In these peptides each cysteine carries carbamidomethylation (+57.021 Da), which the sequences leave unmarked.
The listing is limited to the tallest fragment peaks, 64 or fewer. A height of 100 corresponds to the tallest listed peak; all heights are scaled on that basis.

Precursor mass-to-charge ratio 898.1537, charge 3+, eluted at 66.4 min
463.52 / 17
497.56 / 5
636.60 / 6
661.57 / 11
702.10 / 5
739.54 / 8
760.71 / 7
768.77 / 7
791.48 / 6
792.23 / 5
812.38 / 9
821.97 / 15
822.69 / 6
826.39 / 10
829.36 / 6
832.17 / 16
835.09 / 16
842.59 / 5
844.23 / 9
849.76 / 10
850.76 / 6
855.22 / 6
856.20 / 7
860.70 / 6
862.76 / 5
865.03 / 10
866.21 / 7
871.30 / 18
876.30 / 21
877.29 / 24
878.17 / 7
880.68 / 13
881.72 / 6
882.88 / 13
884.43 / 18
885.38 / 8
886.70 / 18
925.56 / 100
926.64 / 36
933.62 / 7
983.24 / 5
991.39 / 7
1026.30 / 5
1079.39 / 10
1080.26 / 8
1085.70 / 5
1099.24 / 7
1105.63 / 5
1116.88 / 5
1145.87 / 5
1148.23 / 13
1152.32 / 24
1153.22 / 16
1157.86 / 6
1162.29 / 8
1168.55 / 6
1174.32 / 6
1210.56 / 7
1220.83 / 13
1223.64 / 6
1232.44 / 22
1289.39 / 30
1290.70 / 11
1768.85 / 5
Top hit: IGNIVTNGPYKPVEWVPGSHVTTVK
Match confidence: fairly high
Modifications: none
Elemental formula: C124H194N32O35
Calculated monoisotopic mass: 2691.4384 Da
Backbone bonds with an ion: 6 of 24
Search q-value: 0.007
Order not shown by the fragments: G2-I4, V5-E14, P17-V24
Explained peaks:
| m/z | ion |
|---|---|
| 925.56 | y9 |
| 926.64 | y9 isotope |
| 884.43 | b16++ |
| 463.52 | y9++ |
| 835.09 | b15++ |
| 1148.23 | y21++ |
| 826.39 | b15-NH3++ or b15-H2O++ |
| 849.76 | b24+++ |
| 1210.56 | y11 |
| 860.70 | y24+++ |

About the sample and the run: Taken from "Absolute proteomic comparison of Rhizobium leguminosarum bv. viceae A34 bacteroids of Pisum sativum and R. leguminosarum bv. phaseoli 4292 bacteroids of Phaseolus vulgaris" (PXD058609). Proteins were digested with trypsin. Fragment spectra were generated by CID and measured on LTQ Orbitrap. The fragment scans are low resolution (about ±0.5 m/z).